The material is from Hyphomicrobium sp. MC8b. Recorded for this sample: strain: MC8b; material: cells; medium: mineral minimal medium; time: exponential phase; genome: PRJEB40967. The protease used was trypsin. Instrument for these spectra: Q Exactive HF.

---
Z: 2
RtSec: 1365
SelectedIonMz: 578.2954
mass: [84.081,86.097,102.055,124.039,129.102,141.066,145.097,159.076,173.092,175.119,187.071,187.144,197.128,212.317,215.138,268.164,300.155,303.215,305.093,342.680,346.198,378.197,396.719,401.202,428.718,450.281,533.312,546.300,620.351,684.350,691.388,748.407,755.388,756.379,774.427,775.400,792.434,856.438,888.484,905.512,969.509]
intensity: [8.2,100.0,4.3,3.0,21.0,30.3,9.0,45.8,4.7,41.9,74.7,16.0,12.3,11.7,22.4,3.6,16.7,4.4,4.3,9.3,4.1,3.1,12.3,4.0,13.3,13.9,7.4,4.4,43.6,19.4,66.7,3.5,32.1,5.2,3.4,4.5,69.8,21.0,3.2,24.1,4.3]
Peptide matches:
1) GELTASM[+15.9949]FKR [99%]
Formula: C49H82N14O16S
Cleavages seen: 7 of 9
Precursor neutral mass: 1154.576 Da
Fragment assignments:
m/z 175.119: y_1 +R
m/z 303.215: y_2 +K
m/z 450.281: y_3 +F
m/z 684.350: y_5 +SM[+15.9949]
m/z 342.680: y_5²⁺
m/z 755.388: y_6 +A
m/z 378.197: y_6²⁺
m/z 856.438: y_7 +T
m/z 428.718: y_7²⁺
m/z 969.509: y_8 +L
m/z 187.071: b_2 +GE
m/z 300.155: b_3 +L
m/z 401.202: b_4 +T
m/z 620.351: y_5-CH4SO
m/z 691.388: y_6-CH4SO
m/z 346.198: y_6-CH4SO²⁺
m/z 792.434: y_7-CH4SO
m/z 396.719: y_7-CH4SO²⁺
m/z 159.076: a_2
m/z 546.300: precursor-CH4SO²⁺
m/z 145.097: internal TA-CO
m/z 173.092: internal TA
m/z 187.144: internal LT-CO
m/z 197.128: internal LT-H2O
m/z 215.138: internal LT
m/z 84.081: K-NH3 immonium
m/z 86.097: L/I immonium
m/z 102.055: E immonium